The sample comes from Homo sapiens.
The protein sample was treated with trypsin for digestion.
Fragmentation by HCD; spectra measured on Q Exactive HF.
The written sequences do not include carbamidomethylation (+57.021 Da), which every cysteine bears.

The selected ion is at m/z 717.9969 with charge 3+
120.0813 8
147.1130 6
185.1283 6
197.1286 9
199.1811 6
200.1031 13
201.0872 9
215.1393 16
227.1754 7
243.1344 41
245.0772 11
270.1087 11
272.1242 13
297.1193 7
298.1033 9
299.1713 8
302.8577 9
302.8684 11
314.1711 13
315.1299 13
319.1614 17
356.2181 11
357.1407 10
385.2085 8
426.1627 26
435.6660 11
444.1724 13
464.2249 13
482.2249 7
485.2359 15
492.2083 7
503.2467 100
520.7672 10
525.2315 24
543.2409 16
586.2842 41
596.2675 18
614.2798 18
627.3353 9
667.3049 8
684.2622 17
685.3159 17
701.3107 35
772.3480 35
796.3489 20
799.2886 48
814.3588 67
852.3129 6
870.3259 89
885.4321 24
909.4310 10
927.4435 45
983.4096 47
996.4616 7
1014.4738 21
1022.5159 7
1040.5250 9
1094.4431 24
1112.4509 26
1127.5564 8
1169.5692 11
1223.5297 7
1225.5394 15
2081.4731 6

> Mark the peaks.
y1	147.1130
y3	319.1614
y5	503.2467
y6	684.2622
y7	799.2886
y8	870.3259
y8 2+	435.6660
y9	983.4096
y9 2+	492.2083
y10	1112.4509
y11	1225.5394
b2	245.0772
b4	444.1724
b5	543.2409
b6	614.2798
b7	685.3159
b8	814.3588
b9	927.4435
b10	1040.5250
b11	1169.5692
y5-H2O	485.2359
y6-H3PO4	586.2842
y7-H3PO4	701.3107
y8-H3PO4	772.3480
y8-H2O	852.3129
y9-H3PO4	885.4321
y10-H3PO4	1014.4738
y10-H2O	1094.4431
y11-H3PO4	1127.5564
b3-H2O	298.1033
b4-H2O	426.1627
b5-H2O	525.2315
b6-H2O	596.2675
b7-H2O	667.3049
b8-H2O	796.3489
b9-H2O	909.4310
b10-H2O	1022.5159
internal IA	185.1283
internal IL-CO	199.1811
internal AQ	200.1031
internal AE	201.0872
internal EI-CO	215.1393
internal IL	227.1754
internal EI	243.1344
internal AAE	272.1242
internal AQV	299.1713
internal AEI	314.1711
internal DAQ	315.1299
internal EIL	356.2181
internal PSGD	357.1407
internal AAEI	385.2085

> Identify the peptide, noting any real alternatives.
1. EDAQVAAEILEIADT[Phospho]PSGDK	highly likely, 95%

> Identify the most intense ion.
At m/z 503.2467 the ion is y5, which denotes the last 5 residues (PSGDK), charge 1+.

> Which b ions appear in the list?
b2, b4, b5, b6, b7, b8, b9, b10 and b11.